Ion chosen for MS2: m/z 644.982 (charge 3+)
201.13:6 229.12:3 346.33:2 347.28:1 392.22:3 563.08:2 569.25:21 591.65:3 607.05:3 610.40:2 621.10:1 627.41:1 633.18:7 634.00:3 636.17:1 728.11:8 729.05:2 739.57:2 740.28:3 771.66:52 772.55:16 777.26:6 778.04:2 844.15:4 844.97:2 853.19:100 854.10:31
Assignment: DLYSC(cam)LTQFFQVFHK
Probability correct: 90%
PTMs: carbamidomethylation on C5
Calculated mass: 1931.9240 Da
Share of listed intensity explained: 70%
Precursor neutral mass: 1931.924 Da
Fragment matches: 201.13 -> a2+; 229.12 -> b2+; 392.22 -> b3+; 569.25 -> y13+++; 591.65 -> y9++; 728.11 -> y11++; 771.66 -> y12++; 844.15 -> y13-H2O++; 853.19 -> y13++

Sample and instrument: Species: Magallana gigas. The sample: material: gill mitochondria; extract: phosphoprotein-enriched mitochondrial proteins. The protease used was trypsin. The fragment scans are low resolution (about ±0.5 m/z).